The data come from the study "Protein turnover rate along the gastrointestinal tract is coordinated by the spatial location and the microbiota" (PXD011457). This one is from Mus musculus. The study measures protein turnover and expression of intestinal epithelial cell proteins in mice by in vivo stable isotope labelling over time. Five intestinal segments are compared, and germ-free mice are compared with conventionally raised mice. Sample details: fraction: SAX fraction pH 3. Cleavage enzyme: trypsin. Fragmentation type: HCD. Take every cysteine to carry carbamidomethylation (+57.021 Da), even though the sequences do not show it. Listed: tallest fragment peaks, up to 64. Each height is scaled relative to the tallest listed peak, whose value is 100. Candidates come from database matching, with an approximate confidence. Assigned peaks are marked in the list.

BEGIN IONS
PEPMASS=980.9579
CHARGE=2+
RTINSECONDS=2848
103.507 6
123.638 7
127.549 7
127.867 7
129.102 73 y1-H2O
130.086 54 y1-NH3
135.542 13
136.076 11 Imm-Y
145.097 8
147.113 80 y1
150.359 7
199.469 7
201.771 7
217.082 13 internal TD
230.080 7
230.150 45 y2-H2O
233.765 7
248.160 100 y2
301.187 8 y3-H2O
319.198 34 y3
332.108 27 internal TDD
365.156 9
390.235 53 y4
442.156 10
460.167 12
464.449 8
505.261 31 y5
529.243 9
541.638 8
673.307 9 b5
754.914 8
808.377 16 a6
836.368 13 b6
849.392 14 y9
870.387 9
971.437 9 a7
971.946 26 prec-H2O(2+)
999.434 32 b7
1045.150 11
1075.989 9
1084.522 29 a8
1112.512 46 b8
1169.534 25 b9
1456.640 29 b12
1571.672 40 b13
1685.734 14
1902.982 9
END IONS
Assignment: ENRLCYYIGATDDAATK
Assignment confidence: firm, 99%
Elemental formula: C83H129N23O30S
Calculated mass: 1959.8996 Da
Precursor error: +0.8 ppm
Share of listed intensity explained: 81%
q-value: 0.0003
Source protein: Mesencephalic astrocyte-derived neurotrophic factor (Manf, Q9CXI5)
Residues: 68-84
Observed mass: 1959.901 Da
Order taken from the database: E1-C5, A10-D12